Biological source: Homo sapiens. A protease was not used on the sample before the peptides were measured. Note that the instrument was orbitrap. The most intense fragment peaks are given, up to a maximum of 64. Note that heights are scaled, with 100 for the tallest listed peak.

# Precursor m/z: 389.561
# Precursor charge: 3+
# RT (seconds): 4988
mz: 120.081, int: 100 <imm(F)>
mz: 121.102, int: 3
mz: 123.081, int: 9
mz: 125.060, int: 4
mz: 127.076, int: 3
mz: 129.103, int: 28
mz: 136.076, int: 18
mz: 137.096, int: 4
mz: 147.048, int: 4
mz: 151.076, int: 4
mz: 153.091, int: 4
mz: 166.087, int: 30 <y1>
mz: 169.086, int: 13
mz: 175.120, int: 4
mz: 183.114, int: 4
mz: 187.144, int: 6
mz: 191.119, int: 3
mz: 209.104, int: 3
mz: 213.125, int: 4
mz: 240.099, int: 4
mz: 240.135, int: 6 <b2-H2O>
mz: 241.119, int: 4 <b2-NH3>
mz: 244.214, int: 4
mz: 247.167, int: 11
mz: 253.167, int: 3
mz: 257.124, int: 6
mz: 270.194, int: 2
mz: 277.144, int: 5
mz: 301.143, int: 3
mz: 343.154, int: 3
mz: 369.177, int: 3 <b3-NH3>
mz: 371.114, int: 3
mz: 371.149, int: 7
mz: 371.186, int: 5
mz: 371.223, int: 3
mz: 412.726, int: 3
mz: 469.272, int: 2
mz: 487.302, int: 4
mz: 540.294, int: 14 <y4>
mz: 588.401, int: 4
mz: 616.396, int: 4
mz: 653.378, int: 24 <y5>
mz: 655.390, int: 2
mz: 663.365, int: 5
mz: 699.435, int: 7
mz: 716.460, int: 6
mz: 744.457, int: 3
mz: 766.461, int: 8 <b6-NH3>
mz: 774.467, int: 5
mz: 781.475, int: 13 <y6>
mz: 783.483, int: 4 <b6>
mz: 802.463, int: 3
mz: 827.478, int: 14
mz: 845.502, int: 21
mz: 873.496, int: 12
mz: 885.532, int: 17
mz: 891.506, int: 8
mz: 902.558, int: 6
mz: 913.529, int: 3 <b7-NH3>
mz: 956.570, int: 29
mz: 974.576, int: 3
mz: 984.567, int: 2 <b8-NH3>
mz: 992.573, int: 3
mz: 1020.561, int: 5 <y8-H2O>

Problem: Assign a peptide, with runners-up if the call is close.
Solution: KEQKLRFAF
ID confidence: 99%